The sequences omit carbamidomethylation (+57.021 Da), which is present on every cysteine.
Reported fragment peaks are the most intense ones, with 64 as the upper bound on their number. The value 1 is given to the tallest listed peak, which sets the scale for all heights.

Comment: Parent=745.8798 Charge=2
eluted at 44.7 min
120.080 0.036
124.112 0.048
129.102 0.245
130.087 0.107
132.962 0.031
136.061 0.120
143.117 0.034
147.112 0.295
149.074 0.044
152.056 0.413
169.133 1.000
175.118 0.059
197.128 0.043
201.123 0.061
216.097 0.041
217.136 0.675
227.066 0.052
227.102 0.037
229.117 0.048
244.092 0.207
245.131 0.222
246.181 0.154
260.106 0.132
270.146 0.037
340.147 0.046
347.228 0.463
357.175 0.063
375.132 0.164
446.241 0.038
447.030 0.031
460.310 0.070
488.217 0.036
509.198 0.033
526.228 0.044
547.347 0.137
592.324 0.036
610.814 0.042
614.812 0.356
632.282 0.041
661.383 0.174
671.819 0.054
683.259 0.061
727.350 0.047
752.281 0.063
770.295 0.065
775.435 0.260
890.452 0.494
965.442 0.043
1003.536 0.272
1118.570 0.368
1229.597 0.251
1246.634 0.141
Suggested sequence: LMQDLDNNSITVK
Estimated probability: 0.99
Alternative assignments: none close
Mods: none
Formula: C62H107N17O23S
Calculated mass: 1489.7446 Da
Precursor mass error: +0.3 ppm
Bonds covered: 11 of 12
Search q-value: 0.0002
Taxon: Homo sapiens
Observed mass: 1489.745 Da
What each peak is: 129.102 = y1-H2O | 130.087 = y1-NH3 | 147.112 = y1 | 201.123 = SI internal | 216.097 = QD-CO internal | 217.136 = a2 | 229.117 = DL internal | 244.092 = QD internal | 245.131 = b2 | 246.181 = y2 | 260.106 = MQ internal | 347.228 = y3 | 357.175 = QDL internal | 375.132 = MQD internal | 460.310 = y4 | 488.217 = b4 | 547.347 = y5 | 614.812 = y11-H2O++ | 661.383 = y6 | 775.435 = y7 | 890.452 = y8 | 1003.536 = y9 | 1118.570 = y10 | 1229.597 = y11-NH3 | 1246.634 = y11

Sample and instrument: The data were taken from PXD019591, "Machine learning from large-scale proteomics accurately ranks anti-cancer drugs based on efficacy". The sample under study is from Homo sapiens. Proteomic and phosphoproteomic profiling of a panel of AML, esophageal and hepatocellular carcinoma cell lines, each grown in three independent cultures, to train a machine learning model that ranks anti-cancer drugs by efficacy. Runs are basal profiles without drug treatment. Sample details: material: cancer cell line. The digest was prepared with trypsin. The spectra come from Q Exactive Plus, and fragmentation was by HCD.